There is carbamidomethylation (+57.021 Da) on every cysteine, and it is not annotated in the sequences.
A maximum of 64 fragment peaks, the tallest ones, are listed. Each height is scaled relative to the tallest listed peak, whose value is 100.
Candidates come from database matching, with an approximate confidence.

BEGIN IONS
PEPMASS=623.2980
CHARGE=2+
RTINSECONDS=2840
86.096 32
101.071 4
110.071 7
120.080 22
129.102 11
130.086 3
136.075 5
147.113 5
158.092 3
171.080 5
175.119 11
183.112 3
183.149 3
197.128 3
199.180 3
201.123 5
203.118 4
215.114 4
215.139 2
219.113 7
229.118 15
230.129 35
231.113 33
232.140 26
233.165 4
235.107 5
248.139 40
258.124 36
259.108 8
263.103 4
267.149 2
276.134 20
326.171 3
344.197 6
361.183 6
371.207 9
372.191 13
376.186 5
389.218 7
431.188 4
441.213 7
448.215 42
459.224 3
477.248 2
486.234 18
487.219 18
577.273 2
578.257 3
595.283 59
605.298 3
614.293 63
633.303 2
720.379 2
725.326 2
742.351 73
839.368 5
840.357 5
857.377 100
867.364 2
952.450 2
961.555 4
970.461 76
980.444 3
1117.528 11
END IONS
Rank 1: QFIDFFSEGR
Confidence: high, 99%
Next best: none
PTMs: none
Monoisotopic mass: 1244.5826 Da
Bonds covered: 9 of 9
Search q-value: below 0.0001
Residues whose order the peaks leave open: none
Marked peaks: 86.096 (Imm-L/I), 101.071 (a1), 120.080 (Imm-F), 158.092 (y1-NH3), 175.119 (y1), 201.123 (ID-CO internal), 215.114 (y2-NH3), 229.118 (ID internal), 232.140 (y2), 235.107 (FS internal), 248.139 (a2), 258.124 (b2-H2O), 259.108 (b2-NH3), 263.103 (DF internal), 276.134 (b2), 361.183 (y3), 371.207 (b3-H2O), 372.191 (b3-NH3), 376.186 (FID internal), 389.218 (b3), 431.188 (y4-NH3), 448.215 (y4), 486.234 (b4-H2O), 487.219 (b4-NH3), 577.273 (y5-H2O), 578.257 (y5-NH3), 595.283 (y5), 614.293 (prec-H2O++), 633.303 (b5-H2O), 725.326 (y6-NH3), 742.351 (y6), 839.368 (y7-H2O), 840.357 (y7-NH3), 857.377 (y7), 952.450 (y8-H2O), 970.461 (y8), 1117.528 (y9)

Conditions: Sampled organism(s): Prevotella intermedia ATCC 25611 = DSM 20706. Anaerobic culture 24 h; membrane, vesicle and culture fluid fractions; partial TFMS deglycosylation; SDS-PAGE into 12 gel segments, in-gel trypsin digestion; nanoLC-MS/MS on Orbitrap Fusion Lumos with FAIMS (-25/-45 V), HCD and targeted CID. Cleavage enzyme: trypsin. Data were collected on Orbitrap Fusion Lumos.